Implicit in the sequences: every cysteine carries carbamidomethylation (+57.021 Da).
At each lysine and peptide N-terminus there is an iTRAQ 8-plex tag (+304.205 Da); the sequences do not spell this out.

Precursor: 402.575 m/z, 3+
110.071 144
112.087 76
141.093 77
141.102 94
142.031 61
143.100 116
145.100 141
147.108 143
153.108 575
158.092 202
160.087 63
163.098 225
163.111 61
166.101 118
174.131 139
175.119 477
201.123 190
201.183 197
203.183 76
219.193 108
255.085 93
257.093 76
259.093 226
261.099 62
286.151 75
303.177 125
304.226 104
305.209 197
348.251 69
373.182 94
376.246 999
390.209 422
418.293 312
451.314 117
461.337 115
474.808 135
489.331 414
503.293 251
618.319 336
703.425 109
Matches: {"ALVDISGAR": "99%"}
Mods: only the fixed ones
Molecular formula: C45[13C]7H92N15[15N]O16
Matched intensity: 52%
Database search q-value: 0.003
Neutral mass: 1204.703 Da
Marked peaks:
m/z 112.09: immonium R-NH3
m/z 158.09: y1-NH3
m/z 175.12: y1
m/z 201.12: internal IS
m/z 286.15: y3-NH3
m/z 303.18: y3
m/z 348.25: a1
m/z 373.18: y4-NH3
m/z 376.25: b1
m/z 390.21: y4
m/z 461.34: a2
m/z 489.33: b2
m/z 503.29: y5
m/z 618.32: y6
m/z 703.43: b4

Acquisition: Organism of origin: Prorocentrum donghaiense. Experimental condition: material: cells; medium: K medium in filtered seawater (30 psu); itraq mix: 19, 22, 25 and 28 °C, two biological replicates each. The enzyme used for digestion was trypsin. Instrument: Q Exactive; fragmentation: HCD.